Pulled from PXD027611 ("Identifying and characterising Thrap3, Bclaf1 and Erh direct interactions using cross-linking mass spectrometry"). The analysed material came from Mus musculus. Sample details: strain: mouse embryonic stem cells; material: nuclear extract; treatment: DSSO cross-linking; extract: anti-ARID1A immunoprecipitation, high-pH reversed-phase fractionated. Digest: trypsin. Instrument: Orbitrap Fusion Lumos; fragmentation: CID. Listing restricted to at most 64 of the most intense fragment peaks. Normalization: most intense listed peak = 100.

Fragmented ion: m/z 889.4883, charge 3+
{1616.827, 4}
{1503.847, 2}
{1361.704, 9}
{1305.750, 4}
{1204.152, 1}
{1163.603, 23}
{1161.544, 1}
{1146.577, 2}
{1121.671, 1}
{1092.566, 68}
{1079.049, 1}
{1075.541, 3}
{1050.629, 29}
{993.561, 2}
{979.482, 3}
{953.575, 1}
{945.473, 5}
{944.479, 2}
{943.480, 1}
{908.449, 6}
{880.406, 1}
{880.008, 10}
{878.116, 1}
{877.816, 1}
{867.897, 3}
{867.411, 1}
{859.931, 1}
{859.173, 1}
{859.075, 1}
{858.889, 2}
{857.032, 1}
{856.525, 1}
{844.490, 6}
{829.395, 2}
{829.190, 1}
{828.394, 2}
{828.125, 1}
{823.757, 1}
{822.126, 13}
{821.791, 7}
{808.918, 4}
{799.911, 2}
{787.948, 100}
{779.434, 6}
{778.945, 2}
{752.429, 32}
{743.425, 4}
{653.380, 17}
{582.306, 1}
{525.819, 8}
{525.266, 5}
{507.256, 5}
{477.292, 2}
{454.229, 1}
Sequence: ANPPNSDLVALAPTPSAPPPTLALVSR
Estimated confidence: fairly confident
Modifications: none; Molecular formula: C119H196N32O37; Monoisotopic mass: 2665.4439 Da; Matched intensity: 83%; Bonds covered: 9 of 26; From protein: Polyhomeotic-like protein 1 (Phc1, Q64028); Position in protein: 697-723; Organism: Mus musculus; Precursor neutral mass: 2665.443 Da; Order not fixed by the main ion series: A1-V9, P13-T14, P15-S16, P20-R27
Fragment matches: y16++ = 787.948, b11+ = 1092.566, y15++ = 752.429, y10+ = 1050.629, b12+ = 1163.603, y13++ = 653.380, y18++ = 880.008, b14+ = 1361.704, y10++ = 525.819, b9+ = 908.449, y16-NH3++ = 779.434, y17++ = 844.490, y13+ = 1305.750, y15-H2O++ = 743.425, b17+ = 1616.827, b10+ = 979.482, b11-NH3+ = 1075.541, y16-H2O++ = 778.945, y9++ = 477.292, y15+ = 1503.847, b12-NH3+ = 1146.577, y9+ = 953.575, internal PTPSA = 454.229, y11+ = 1121.671, y8+ = 856.525